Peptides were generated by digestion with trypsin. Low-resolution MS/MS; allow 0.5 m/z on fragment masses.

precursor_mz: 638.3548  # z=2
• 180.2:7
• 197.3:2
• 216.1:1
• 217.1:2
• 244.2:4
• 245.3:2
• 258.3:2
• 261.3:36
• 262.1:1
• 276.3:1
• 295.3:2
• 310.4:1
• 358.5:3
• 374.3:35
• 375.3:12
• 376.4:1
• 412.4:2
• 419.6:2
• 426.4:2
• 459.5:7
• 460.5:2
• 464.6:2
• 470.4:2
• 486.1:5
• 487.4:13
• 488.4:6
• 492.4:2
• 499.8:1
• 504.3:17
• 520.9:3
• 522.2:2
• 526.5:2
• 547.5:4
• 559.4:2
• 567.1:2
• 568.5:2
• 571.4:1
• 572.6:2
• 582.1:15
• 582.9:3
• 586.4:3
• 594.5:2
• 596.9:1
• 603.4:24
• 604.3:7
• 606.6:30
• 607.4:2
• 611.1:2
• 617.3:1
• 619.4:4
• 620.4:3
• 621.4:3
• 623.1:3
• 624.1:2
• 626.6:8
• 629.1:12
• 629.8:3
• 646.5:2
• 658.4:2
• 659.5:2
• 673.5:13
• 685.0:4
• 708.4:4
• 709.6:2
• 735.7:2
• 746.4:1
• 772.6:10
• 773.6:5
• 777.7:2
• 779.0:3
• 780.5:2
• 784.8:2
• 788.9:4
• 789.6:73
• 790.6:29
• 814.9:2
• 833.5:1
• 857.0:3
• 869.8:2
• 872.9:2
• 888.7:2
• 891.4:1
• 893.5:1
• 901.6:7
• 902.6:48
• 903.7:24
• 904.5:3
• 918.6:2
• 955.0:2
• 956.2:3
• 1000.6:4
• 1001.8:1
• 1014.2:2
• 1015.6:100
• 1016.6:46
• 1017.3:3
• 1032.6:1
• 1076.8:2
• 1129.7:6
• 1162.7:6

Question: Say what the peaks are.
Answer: 261.3 b2 | 374.3 b3 | 375.3 y3 | 376.4 y3 iso1 | 459.5 a4 | 487.4 b4 | 488.4 b4 iso1 | 504.3 y4 | 582.1 y9 2+ | 586.4 y5-NH3 | 603.4 y5 | 604.3 y5 iso1 | 629.1 precursor-H2O 2+ | 673.5 b5 | 772.6 b6 | 773.6 b6 iso1 | 789.6 y6 | 790.6 y6 iso1 | 901.6 b7 | 902.6 y7 | 903.7 y7 iso1 | 1000.6 b8 | 1001.8 b8 iso1 | 1015.6 y8 | 1016.6 y8 iso1 | 1129.7 b9 | 1162.7 y9

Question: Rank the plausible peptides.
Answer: LM[Oxidation]ILWVEVEK
Estimated probability: 99%

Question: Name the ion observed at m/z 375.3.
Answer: That's y3 at m/z 375.3, in other words the last 3 residues (VEK), charge 1+.

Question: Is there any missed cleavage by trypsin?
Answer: No site was missed.

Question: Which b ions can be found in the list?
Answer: b2, b3, b4, b5, b6, b7, b8 and b9.